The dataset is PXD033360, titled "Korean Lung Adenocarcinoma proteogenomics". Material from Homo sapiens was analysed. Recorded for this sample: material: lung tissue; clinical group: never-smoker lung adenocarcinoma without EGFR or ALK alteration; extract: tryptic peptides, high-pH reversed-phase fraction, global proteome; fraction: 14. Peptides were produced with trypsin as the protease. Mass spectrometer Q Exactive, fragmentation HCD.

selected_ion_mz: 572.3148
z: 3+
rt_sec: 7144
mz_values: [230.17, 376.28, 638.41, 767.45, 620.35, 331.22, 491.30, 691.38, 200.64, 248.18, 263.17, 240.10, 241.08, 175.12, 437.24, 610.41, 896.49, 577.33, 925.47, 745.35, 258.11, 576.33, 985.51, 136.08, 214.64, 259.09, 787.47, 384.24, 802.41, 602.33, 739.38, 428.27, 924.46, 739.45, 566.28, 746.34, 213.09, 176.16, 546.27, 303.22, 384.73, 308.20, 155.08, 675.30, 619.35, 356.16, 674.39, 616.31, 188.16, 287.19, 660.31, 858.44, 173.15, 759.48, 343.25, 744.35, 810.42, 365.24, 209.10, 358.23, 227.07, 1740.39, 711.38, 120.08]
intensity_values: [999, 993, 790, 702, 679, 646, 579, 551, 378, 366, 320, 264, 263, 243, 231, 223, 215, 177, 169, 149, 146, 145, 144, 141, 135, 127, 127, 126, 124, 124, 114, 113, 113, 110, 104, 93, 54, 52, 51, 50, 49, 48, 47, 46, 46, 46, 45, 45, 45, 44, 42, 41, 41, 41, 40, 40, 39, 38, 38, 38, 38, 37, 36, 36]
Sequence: (+229.16)-TPPLEEQAEDK(+229.16)
P(correct): 99%
Chemical formula: C69[13C]8H125N15[15N]2O26 | Monoisotopic mass: 1713.9191 Da | Explained intensity: 67% | Backbone bonds with an ion: 9 of 10 | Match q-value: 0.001 | Taxon: Homo sapiens | Stretches of unproven order: P3-L4
What each peak is: 230.17 tag ion | 240.10 int EQ-H2O | 241.08 int EE-H2O | 258.11 int EQ | 259.09 int EE | 303.22 a1 | 308.20 int PPL | 331.22 b1 | 376.28 y1 | 428.27 b2 | 437.24 int PPLE | 491.30 y2 | 566.28 int PPLEE | 602.33 y3-H2O | 610.41 a4 | 620.35 y3 | 638.41 b4 | 691.38 y4 | 739.45 a5 | 767.45 b5 | 802.41 y5-NH3 | 896.49 b6